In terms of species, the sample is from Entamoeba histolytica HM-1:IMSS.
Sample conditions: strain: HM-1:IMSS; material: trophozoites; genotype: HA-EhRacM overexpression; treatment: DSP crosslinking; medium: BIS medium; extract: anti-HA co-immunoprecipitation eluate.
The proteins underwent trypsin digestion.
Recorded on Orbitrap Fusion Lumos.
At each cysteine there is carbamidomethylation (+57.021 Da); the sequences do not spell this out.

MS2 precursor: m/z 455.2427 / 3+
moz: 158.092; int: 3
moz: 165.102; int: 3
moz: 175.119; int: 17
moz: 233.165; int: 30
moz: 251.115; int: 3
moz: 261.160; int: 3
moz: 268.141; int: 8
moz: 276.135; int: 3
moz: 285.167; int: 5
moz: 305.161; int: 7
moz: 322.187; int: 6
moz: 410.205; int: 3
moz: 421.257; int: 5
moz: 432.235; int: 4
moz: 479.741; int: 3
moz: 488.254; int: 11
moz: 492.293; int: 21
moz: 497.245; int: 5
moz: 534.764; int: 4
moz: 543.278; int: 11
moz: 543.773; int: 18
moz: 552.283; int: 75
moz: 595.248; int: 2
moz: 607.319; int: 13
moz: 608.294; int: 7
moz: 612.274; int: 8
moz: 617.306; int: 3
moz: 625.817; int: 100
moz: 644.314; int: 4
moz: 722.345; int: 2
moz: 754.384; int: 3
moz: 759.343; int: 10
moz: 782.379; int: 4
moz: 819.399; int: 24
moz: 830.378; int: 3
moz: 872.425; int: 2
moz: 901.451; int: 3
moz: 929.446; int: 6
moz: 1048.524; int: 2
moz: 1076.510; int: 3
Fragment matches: [(158.09, "y1-17"), (175.12, "y1"), (233.17, "a2"), (261.16, "b2"), (276.14, "FQ internal"), (285.17, "QR internal"), (305.16, "y2-17"), (322.19, "y2"), (410.21, "y7^2"), (421.26, "y3"), (432.24, "FQR internal"), (479.74, "y8-17^2"), (488.25, "y8^2"), (492.29, "y4"), (497.25, "QRPD internal"), (543.28, "y9-18^2"), (543.77, "y9-17^2"), (552.28, "y9^2"), (607.32, "y5"), (617.31, "y10-17^2"), (625.82, "y10^2"), (722.35, "y6"), (819.40, "y7"), (872.43, "b7")]
Putative peptide: LFQRPDDAVFR 99%
Elemental formula: C62H94N18O17
Cleavages seen: 10 of 10
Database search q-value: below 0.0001
Order taken from the database: none